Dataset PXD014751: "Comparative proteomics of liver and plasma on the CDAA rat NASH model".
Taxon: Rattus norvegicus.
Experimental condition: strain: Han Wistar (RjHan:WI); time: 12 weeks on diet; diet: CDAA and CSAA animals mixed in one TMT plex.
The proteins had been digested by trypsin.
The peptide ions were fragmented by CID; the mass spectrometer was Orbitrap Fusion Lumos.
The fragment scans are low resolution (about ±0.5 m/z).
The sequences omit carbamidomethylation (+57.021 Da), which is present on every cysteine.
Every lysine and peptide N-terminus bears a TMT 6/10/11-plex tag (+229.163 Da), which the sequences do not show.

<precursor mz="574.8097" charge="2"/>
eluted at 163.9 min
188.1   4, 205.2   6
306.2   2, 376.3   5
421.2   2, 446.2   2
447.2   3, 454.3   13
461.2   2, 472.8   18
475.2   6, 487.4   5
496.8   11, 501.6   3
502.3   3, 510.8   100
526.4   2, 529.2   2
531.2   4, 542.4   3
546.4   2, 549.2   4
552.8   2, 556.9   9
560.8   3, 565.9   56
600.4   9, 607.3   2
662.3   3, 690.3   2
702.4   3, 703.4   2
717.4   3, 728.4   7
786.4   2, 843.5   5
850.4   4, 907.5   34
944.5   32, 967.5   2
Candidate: TGVIQDTW
Estimated confidence: 0.99
Modified residues: only the fixed ones
Elemental formula: C49[13C]4H82N11[15N]O16
Monoisotopic mass: 1147.6076 Da
Mass error: -2.4 ppm
Protein match: Ribosome-binding protein 1 (Rrbp1, F1M853)
Position in protein: 728-735
Taxon: Rattus norvegicus
Measured neutral mass: 1147.605 Da
Specificity: one end was not made by the enzyme
Annotated peaks: 205.2 [y(1)]; 306.2 [y(2)]; 421.2 [y(3)]; 549.2 [y(4)]; 662.3 [y(5)]; 487.4 [b(3)]; 600.4 [b(4)]; 728.4 [b(5)]; 843.5 [b(6)]; 944.5 [b(7)]; 188.1 [y(1)-NH3]; 531.2 [y(4)-H2O]; 565.9 [precursor-H2O 2+]